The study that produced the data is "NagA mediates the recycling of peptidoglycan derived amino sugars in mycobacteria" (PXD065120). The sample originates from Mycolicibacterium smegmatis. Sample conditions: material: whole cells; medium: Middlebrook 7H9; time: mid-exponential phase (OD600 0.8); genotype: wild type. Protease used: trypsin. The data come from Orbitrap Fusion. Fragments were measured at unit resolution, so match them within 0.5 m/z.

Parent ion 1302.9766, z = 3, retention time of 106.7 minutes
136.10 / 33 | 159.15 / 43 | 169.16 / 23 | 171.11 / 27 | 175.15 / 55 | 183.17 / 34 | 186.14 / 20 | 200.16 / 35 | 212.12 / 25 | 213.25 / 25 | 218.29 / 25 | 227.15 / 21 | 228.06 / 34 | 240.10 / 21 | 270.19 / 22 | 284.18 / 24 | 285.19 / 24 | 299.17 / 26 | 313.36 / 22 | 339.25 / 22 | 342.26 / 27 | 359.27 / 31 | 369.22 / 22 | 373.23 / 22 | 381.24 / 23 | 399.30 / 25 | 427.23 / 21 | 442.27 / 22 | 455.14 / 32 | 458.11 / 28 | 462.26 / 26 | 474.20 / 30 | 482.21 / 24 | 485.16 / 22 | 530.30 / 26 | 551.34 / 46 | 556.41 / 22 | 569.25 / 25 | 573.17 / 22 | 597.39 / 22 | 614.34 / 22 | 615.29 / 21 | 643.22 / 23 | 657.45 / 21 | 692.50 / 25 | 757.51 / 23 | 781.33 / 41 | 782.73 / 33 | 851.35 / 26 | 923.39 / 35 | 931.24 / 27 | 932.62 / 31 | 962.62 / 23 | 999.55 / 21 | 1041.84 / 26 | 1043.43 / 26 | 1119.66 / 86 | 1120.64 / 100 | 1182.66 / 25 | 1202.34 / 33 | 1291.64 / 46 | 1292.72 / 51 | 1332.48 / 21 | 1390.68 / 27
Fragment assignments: imm(Y) = 136.10, imm(W) = 159.15, y1 = 175.15, a2 = 200.16, b2 = 228.06, b4-NH3 = 381.24, y4 = 551.34, b6 = 614.34, y6 = 781.33, y17++ or b20-NH3++ = 932.62, y10 = 1119.66, y12 = 1291.64, y13 = 1390.68
Top hit: QVGLDTAIAHGMLTMGLGGGYVTSWVGDPAAVTEYNVR
Conf.: strong, 90%
Modified residues: none | Formula: C172H268N46O54S2 | Bonds covered: 8 of 37 | Taxon: Mycolicibacterium smegmatis | Precursor neutral mass: 3905.908 Da